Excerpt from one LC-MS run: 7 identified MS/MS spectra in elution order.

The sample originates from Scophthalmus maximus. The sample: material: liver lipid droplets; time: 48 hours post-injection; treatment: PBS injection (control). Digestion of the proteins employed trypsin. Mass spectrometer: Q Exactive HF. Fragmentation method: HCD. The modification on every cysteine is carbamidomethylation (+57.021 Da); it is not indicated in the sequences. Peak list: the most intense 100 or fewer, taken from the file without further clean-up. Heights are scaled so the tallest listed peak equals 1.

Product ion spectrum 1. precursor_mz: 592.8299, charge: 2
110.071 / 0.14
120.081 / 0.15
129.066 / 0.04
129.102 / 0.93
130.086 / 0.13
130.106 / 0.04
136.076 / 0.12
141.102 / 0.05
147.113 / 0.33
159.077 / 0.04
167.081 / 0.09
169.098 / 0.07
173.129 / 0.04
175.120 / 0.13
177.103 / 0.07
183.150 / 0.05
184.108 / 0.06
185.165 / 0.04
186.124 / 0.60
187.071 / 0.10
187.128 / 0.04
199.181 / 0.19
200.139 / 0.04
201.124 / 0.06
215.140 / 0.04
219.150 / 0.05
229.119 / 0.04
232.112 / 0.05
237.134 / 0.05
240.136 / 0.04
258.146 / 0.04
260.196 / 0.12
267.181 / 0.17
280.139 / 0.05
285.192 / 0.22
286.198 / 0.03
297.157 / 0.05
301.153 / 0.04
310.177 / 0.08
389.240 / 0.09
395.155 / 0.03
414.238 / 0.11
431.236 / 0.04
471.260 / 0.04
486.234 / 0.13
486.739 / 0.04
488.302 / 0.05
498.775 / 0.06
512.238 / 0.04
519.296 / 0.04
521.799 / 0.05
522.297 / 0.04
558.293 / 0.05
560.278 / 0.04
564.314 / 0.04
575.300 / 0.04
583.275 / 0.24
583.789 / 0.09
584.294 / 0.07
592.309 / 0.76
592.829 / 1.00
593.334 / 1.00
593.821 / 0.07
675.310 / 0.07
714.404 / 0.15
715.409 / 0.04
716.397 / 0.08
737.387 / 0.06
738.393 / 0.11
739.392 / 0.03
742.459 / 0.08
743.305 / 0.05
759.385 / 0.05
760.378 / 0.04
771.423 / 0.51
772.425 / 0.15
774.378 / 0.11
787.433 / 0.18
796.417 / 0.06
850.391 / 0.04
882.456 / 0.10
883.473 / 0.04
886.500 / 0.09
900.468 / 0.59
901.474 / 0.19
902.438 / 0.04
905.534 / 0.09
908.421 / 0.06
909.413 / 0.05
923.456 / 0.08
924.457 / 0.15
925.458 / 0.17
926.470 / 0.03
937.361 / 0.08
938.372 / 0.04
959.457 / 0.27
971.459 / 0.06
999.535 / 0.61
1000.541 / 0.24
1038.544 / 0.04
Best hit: GKVEGPEVELK
Confidence: 99%
Modifications: none
Calculated mass: 1183.6449 Da
Bond coverage: 9 of 10
Neutral mass: 1183.645 Da
Identified fragments: y1-H2O at 129.102; y1-NH3 at 130.086; y1-H2O M+1 at 130.106; y1 at 147.113; internal EG-CO at 159.077; b2-NH3 at 169.098; b2 at 186.124; internal EG at 187.071; b2 M+1 at 187.128; internal VE-CO at 201.124; internal VE at 229.119; y2 at 260.196; b3-H2O at 267.181; b3 at 285.192; b3 M+1 at 286.198; y3 at 389.240; b4 at 414.238; b5 at 471.260; y4 at 488.302; y10++ at 564.314; prec++ at 592.829; prec++ M+1 at 593.334; y6 at 714.404; y6 M+1 at 715.409; y7 at 771.423; y7 M+1 at 772.425; b8 at 796.417; y8-H2O at 882.456; y8 at 900.468; y8 M+1 at 901.474; b9-NH3 at 908.421; b9 at 925.458; y9 at 999.535; y9 M+1 at 1000.541; b10 at 1038.544

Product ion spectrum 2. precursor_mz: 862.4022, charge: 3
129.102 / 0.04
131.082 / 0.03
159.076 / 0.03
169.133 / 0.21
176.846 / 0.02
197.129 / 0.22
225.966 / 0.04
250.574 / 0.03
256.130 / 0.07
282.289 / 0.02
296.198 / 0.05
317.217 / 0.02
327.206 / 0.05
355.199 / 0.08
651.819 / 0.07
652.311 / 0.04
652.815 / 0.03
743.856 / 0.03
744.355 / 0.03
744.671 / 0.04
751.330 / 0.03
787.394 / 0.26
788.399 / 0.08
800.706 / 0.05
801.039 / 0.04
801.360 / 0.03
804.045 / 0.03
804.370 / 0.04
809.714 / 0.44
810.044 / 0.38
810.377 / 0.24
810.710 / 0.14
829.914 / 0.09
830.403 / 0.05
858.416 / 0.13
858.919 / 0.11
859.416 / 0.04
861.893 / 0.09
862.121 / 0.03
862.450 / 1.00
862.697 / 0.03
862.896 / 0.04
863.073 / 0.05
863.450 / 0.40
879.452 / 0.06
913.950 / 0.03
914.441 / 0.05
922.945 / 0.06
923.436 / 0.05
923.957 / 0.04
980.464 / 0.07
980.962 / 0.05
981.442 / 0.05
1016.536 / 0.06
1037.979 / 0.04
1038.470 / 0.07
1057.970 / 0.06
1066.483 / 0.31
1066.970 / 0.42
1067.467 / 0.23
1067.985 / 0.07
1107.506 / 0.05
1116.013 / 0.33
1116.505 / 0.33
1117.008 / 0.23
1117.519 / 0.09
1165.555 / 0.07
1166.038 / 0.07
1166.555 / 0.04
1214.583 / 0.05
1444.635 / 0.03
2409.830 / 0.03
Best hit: SAPVVGDDEGPTQNSDTKPGVTEER
Confidence: 90%
Modifications: none
Calculated mass: 2584.1889 Da
Bond coverage: 11 of 24
Neutral mass: 2584.185 Da
Identified fragments: a2 at 131.082; b2 at 159.076; internal PV-CO at 169.133; internal PV at 197.129; b3 at 256.130; internal PVV at 296.198; a4 at 327.206; b4 at 355.199; y7 at 787.394; y7 M+1 at 788.399; y23+++ at 809.714; y23+++ M+1 at 810.044; y23+++ M+2 at 810.377; y23+++ M+3 at 810.710; y15++ at 829.914; y16++ at 858.416; y16++ M+1 at 858.919; y16++ M+2 at 859.416; y17-H2O++ at 913.950; y17-NH3++ at 914.441; y17++ at 922.945; y18++ at 980.464; y18++ M+1 at 980.962; y9 at 1016.536; y19++ at 1037.979; y20-NH3++ at 1057.970; y20++ at 1066.483; b12-H2O at 1107.506; y21++ at 1116.013; y21++ M+1 at 1116.505; y21++ M+2 at 1117.008; y21++ M+3 at 1117.519; y22++ at 1165.555

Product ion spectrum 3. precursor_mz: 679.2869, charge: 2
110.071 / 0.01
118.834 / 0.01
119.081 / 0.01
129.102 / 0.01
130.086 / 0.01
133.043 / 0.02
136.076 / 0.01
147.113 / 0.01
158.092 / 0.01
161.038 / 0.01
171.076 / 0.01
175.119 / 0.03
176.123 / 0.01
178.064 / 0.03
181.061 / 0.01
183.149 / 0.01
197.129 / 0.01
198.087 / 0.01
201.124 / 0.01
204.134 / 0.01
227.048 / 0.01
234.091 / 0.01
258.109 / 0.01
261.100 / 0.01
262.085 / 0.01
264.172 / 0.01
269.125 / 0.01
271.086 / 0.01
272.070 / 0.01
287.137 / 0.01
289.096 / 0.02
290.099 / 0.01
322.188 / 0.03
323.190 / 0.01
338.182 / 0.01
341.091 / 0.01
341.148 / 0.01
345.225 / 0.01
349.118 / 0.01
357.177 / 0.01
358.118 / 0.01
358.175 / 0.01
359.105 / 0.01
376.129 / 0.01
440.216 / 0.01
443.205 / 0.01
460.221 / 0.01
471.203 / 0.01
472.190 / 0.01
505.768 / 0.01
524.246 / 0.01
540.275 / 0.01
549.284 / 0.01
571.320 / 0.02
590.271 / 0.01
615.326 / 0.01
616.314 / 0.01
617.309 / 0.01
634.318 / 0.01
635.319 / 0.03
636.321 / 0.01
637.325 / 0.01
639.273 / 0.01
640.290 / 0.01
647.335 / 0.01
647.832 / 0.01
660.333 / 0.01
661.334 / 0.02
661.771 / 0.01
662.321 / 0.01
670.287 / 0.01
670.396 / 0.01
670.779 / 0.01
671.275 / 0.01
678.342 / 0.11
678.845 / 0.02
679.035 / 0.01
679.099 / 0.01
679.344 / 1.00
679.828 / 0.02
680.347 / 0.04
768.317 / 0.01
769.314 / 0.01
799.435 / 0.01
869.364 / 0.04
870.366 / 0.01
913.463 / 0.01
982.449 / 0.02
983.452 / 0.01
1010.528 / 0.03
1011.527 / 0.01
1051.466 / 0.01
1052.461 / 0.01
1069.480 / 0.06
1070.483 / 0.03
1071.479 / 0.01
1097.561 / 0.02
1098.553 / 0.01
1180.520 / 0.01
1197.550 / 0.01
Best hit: CQSLTEDSDFR
Confidence: 99%
Modifications: only the fixed ones
Calculated mass: 1356.5616 Da
Bond coverage: 9 of 10
Neutral mass: 1356.559 Da
Identified fragments: a1 at 133.043; y1-NH3 at 158.092; y1 at 175.119; y1 M+1 at 176.123; internal SL at 201.124; a2 at 261.100; b2-H2O at 271.086; b2-NH3 at 272.070; b2 at 289.096; b2 M+1 at 290.099; y2 at 322.188; y2 M+1 at 323.190; b3-H2O at 358.118; b3-NH3 at 359.105; b3 at 376.129; b4-H2O at 471.203; b4-NH3 at 472.190; y4 at 524.246; y5 at 639.273; prec-H2O++ at 670.287; prec-NH3++ at 670.779; prec-NH3++ M+1 at 671.275; y6 at 768.317; y6 M+1 at 769.314; y7 at 869.364; y7 M+1 at 870.366; y8 at 982.449; y8 M+1 at 983.452; y9-H2O at 1051.466; y9-H2O M+1 at 1052.461; y9 at 1069.480; y9 M+1 at 1070.483; y9 M+2 at 1071.479; y10-NH3 at 1180.520; y10 at 1197.550
Probably co-isolated: TCSPNEVPEGIR (2+), giving b2 at 262.085; y3 at 345.225; b3 at 349.118; y5 at 571.320; y7 at 799.435; y9 at 1010.528; y10 at 1097.561

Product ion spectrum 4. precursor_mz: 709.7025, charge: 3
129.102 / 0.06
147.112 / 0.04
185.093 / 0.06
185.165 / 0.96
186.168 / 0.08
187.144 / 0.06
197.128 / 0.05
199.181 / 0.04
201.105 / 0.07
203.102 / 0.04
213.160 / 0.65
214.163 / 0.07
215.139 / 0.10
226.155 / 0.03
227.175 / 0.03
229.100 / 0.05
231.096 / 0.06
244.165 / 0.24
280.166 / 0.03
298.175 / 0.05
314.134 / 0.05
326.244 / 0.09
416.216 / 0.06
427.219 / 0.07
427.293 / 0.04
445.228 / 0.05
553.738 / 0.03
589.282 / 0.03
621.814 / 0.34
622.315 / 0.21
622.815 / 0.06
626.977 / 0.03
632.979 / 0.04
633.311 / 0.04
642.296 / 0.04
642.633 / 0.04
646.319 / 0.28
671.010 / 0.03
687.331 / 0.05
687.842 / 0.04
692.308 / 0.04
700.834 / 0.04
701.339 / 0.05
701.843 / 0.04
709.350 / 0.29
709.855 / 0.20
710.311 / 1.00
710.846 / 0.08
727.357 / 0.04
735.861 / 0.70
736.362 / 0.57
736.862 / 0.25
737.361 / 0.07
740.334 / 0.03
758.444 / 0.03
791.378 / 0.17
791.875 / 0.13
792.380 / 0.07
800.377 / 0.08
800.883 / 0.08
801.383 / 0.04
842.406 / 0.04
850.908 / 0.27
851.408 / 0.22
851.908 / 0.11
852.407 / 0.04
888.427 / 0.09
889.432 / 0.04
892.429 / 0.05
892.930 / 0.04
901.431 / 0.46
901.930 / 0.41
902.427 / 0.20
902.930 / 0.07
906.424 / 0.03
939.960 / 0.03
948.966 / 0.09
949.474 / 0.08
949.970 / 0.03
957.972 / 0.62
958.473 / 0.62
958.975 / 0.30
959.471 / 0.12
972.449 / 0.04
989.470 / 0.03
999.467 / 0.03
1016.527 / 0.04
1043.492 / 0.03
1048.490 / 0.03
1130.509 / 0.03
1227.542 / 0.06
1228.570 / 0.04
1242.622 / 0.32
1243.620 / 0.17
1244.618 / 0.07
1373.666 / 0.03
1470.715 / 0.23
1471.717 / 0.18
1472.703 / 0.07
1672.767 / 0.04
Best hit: VILTTEPMPEEEKKEEPK
Confidence: 99%
Modifications: none
Calculated mass: 2126.0817 Da
Bond coverage: 11 of 17
Neutral mass: 2126.086 Da
Identified fragments: y1-H2O at 129.102; y1 at 147.112; internal TT-H2O at 185.093; a2 at 185.165; a2 M+1 at 186.168; internal LT-CO at 187.144; internal LT-H2O at 197.128; internal IL-CO at 199.181; internal PM-CO at 201.105; internal TT at 203.102; b2 at 213.160; b2 M+1 at 214.163; internal LT at 215.139; y2-H2O at 226.155; internal IL at 227.175; internal PM at 229.100; internal TE at 231.096; y2 at 244.165; b3 at 326.244; b4 at 427.293; internal LTTE at 445.228; y10++ at 621.814; y10++ M+1 at 622.315; y10++ M+2 at 622.815; y11++ at 687.331; y12-NH3++ at 727.357; y12++ at 735.861; y12++ M+1 at 736.362; y12++ M+2 at 736.862; y12++ M+3 at 737.361; y6 at 758.444; y13-H2O++ at 791.378; y13-H2O++ M+1 at 791.875; y13-H2O++ M+2 at 792.380; y13++ at 800.377; y13++ M+1 at 800.883; y13++ M+2 at 801.383; y14++ at 850.908; y14++ M+1 at 851.408; y14++ M+2 at 851.908; y14++ M+3 at 852.407; y15-H2O++ at 892.429; y15-H2O++ M+1 at 892.930; y15++ at 901.431; y15++ M+1 at 901.930; y15++ M+2 at 902.427; y15++ M+3 at 902.930; y16-H2O++ at 948.966; y16-H2O++ M+1 at 949.474; y16-H2O++ M+2 at 949.970; y16++ at 957.972; y16++ M+1 at 958.473; y16++ M+2 at 958.975; y16++ M+3 at 959.471; y8 at 1016.527; y10 at 1242.622; y10 M+1 at 1243.620; y10 M+2 at 1244.618; y11 at 1373.666; y12 at 1470.715; y12 M+1 at 1471.717

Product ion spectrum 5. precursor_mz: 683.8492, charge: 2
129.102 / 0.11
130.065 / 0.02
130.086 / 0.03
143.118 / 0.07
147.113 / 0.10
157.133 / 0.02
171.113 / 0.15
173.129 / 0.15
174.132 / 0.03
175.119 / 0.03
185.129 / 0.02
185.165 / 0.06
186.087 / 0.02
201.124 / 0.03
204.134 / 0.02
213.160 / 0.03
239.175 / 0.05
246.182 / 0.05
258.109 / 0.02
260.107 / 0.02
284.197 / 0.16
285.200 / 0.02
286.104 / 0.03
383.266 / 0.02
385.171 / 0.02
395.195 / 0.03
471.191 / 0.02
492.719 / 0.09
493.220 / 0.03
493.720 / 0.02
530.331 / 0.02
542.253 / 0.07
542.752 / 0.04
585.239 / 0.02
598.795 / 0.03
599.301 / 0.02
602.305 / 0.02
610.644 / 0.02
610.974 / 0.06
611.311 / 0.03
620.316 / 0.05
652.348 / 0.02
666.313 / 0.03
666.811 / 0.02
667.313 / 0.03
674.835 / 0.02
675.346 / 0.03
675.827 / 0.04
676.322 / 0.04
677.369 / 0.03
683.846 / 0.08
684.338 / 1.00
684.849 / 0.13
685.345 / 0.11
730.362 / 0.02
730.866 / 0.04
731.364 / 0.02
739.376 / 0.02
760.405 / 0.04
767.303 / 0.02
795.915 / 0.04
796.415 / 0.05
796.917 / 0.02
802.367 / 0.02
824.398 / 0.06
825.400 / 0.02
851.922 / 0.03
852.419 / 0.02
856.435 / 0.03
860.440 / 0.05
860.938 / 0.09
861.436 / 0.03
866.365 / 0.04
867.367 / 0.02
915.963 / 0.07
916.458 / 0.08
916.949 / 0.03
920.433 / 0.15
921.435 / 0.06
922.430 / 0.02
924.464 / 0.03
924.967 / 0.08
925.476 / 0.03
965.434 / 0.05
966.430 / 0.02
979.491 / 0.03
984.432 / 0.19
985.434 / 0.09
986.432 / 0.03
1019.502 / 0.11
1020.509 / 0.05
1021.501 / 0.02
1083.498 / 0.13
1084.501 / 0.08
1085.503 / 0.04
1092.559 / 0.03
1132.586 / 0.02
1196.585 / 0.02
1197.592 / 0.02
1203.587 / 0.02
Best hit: VAIVCM(+15.99)M(+15.99)GNIVK
Confidence: 99%
Modifications: oxidation on M6 and oxidation on M7
Calculated mass: 1365.6819 Da
Bond coverage: 8 of 11
Neutral mass: 1365.684 Da
Identified fragments: y1-H2O at 129.102; y1-NH3 at 130.086; a2 at 143.118; y1 at 147.113; b2 at 171.113; y2 at 246.182; b3 at 284.197; b3 M+1 at 285.200; b4 at 383.266; y8++ at 492.719; y8++ M+1 at 493.220; y8++ M+2 at 493.720; y5 at 530.331; y9++ at 542.253; y9++ M+1 at 542.752; y10++ at 598.795; y10++ M+1 at 599.301; y6 at 677.369; prec++ at 683.846; y7-CH4SO at 760.405; y7 at 824.398; y7 M+1 at 825.400; y8-CH4SO at 920.433; y8-CH4SO M+1 at 921.435; y8-CH4SO M+2 at 922.430; y8 at 984.432; y8 M+1 at 985.434; y8 M+2 at 986.432; y9-CH4SO at 1019.502; y9-CH4SO M+1 at 1020.509; y9 at 1083.498; y9 M+1 at 1084.501; y9 M+2 at 1085.503; y10-CH4SO at 1132.586; y10 at 1196.585; y10 M+1 at 1197.592

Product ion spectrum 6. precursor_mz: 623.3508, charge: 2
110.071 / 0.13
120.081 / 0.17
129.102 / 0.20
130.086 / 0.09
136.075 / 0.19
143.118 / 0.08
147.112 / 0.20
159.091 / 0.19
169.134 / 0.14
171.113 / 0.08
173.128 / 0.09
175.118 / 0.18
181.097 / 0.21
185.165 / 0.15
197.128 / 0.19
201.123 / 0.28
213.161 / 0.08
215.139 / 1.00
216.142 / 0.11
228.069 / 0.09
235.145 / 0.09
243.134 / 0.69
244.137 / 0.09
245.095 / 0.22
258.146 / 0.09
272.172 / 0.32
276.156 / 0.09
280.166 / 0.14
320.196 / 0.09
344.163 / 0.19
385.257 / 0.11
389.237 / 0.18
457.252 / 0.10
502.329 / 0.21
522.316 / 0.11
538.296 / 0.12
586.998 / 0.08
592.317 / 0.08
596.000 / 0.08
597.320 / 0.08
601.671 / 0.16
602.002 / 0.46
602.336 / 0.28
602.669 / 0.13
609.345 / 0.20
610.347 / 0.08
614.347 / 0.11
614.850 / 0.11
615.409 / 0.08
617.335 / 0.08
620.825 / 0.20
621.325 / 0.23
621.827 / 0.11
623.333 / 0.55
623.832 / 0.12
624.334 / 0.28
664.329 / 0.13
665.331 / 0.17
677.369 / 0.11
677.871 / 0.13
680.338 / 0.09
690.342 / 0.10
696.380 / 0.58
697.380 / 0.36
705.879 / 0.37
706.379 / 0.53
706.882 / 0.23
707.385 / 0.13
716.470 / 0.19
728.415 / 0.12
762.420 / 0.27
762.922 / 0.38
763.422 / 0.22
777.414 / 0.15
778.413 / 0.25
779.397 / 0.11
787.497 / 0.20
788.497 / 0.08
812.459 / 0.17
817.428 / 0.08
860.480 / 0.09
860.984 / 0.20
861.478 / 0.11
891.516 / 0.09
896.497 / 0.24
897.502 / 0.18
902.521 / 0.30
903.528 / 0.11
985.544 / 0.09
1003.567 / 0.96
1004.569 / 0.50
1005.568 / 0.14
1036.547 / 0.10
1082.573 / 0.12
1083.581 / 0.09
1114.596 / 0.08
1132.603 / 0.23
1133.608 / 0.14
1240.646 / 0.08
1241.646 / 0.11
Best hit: LETDATILLEK
Confidence: 99%
Modifications: none
Calculated mass: 1244.6864 Da
Bond coverage: 9 of 10
Neutral mass: 1244.687 Da
Identified fragments: y1-H2O at 129.102; y1-NH3 at 130.086; y1 at 147.112; a2 at 215.139; a2 M+1 at 216.142; b2 at 243.134; b2 M+1 at 244.137; y2-H2O at 258.146; y2 at 276.156; y3 at 389.237; y4 at 502.329; prec-H2O++ at 614.347; prec-NH3++ at 614.850; y5 at 615.409; y7 at 787.497; y7 M+1 at 788.497; y8 at 902.521; y8 M+1 at 903.528; y9-H2O at 985.544; y9 at 1003.567; y9 M+1 at 1004.569; y9 M+2 at 1005.568; y10-H2O at 1114.596; y10 at 1132.603; y10 M+1 at 1133.608

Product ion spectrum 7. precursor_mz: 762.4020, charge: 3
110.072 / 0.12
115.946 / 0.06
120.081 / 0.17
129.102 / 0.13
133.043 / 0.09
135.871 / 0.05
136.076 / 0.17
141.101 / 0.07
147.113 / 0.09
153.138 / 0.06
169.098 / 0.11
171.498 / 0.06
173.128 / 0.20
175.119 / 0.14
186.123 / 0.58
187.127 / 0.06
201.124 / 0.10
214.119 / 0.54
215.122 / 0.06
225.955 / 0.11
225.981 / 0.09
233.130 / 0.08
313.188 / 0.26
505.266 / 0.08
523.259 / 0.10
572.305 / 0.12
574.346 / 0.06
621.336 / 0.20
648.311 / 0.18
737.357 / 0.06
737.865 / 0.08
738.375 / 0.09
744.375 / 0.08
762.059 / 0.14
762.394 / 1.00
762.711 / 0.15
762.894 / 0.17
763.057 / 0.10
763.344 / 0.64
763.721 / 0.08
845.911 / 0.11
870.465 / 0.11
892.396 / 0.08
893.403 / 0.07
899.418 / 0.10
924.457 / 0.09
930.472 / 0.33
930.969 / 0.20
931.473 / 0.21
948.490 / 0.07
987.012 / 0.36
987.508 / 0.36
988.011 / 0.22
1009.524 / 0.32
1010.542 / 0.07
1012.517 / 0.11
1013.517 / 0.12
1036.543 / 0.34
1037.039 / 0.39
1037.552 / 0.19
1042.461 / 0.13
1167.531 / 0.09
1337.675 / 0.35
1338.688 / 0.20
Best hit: NVVLGLSQHPLDIYDSPVYR
Confidence: 90%
Modifications: none
Calculated mass: 2284.1852 Da
Bond coverage: 9 of 19
Neutral mass: 2284.184 Da
Identified fragments: imm(H) at 110.072; imm(Y) at 136.076; internal LS-CO at 173.128; y1 at 175.119; a2 at 186.123; a2 M+1 at 187.127; internal LS at 201.124; b2 at 214.119; b2 M+1 at 215.122; b3 at 313.188; internal LDIY at 505.266; y5 at 621.336; y12++ at 737.865; y7 at 899.418; y16++ at 930.472; y16++ M+1 at 930.969; y16++ M+2 at 931.473; y17++ at 987.012; y17++ M+1 at 987.508; y17++ M+2 at 988.011; y8 at 1012.517; y8 M+1 at 1013.517; y18++ at 1036.543; y18++ M+1 at 1037.039; y11 at 1337.675; y11 M+1 at 1338.688